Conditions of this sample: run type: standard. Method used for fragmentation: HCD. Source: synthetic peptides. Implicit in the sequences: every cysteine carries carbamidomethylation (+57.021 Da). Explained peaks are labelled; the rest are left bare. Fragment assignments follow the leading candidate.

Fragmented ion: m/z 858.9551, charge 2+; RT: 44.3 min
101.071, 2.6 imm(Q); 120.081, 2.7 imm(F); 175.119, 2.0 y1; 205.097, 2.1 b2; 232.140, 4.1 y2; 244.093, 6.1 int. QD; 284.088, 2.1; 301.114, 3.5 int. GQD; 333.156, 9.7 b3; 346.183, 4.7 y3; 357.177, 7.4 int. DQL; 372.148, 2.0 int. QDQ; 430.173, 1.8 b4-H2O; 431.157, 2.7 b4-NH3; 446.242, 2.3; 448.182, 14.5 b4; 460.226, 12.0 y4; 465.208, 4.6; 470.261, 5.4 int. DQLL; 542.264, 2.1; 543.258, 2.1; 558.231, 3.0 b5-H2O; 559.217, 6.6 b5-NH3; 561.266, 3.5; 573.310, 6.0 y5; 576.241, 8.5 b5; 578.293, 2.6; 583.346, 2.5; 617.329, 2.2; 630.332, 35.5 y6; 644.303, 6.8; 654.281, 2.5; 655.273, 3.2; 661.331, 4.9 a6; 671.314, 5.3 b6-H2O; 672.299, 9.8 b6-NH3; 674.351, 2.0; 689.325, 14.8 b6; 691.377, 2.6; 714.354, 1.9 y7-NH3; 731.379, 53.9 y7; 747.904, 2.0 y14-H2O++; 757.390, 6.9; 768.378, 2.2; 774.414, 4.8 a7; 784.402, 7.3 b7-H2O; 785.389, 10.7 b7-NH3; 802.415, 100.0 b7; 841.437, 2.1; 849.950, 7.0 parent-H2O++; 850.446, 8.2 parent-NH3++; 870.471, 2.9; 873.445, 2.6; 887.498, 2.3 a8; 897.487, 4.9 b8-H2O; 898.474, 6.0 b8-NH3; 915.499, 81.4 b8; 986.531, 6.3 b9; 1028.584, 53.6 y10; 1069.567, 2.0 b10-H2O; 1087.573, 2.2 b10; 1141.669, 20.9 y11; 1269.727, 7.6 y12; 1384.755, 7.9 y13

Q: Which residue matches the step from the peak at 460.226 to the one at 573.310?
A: They sit 113.084 apart, and that matches leucine or isoleucine (L/I) (residue mass 113.084).

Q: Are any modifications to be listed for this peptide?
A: None to report.

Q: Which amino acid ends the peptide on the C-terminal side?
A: R, that is, arginine.

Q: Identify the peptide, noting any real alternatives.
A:
#1 FGQDQLLLATGLNNGR (0.99)

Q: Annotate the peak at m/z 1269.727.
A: The ion y12 gives the peak at m/z 1269.727; it corresponds to the last 12 residues (QLLLATGLNNGR), charge 1+.

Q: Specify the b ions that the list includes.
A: b2, b3, b4, b5, b6, b7, b8, b9 and b10.

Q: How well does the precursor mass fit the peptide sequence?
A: Calculated m/z: 858.9550; error: +0.1 ppm.